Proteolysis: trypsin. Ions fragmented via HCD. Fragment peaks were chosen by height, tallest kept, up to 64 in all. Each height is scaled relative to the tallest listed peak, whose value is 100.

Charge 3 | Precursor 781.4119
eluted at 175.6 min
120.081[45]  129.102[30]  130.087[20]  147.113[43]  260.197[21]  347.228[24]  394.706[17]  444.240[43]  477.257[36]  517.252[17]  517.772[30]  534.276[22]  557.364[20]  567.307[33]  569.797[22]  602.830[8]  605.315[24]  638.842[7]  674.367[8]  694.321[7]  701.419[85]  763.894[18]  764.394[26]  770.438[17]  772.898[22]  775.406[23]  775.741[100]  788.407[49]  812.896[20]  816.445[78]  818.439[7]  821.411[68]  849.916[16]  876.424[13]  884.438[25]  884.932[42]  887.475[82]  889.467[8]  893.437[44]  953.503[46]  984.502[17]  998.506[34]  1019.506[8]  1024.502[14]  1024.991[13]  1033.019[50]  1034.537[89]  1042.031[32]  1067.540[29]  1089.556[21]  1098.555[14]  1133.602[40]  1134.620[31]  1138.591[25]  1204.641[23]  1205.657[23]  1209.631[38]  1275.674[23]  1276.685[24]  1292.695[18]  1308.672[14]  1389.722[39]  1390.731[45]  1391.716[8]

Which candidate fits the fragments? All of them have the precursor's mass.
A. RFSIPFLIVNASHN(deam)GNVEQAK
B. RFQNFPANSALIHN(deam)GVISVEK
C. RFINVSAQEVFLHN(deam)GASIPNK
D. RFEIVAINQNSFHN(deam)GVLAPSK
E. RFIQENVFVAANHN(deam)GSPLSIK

Option E. Per candidate, the matched b and y ions number 2 for A, 4 for B, 2 for C, 2 for D and 35 for E.

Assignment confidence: very strong, 99%
Ion assignments: 775.741 p-NH3+++, 1034.537 b8, 701.419 y7, 887.475 b7, 816.445 y8, 821.411 b14++, 1033.019 b19-H2O++, 788.407 b6, 953.503 y9, 120.081 Imm-F, 1390.731 b12 iso1, 893.437 b16++, 444.240 b7++, 147.113 y1, 884.932 b16-NH3++, 1133.602 b9, 1389.722 b12, 1209.631 y12, 477.257 y9++, 998.506 b18++, 567.307 b9++, 1042.031 b19++, 129.102 y1-H2O, 517.772 b8++, 1067.540 y10, 764.394 b13++ iso1, 1138.591 y11, 884.438 b16-H2O++, 1276.685 b11 iso1, 347.228 y3, 605.315 y12++, 1204.641 b10, 775.406 p-H2O+++, 1275.674 b11, 534.276 y10++, 569.797 y11++, 1089.556 b20-H2O++, 260.197 y2, 130.087 y1-NH3, 557.364 y5, 812.896 b14-NH3++, 763.894 b13++, 394.706 b6++, 849.916 b15++, 1098.555 b20++, 1308.672 y13, 674.367 b5, 602.830 b10++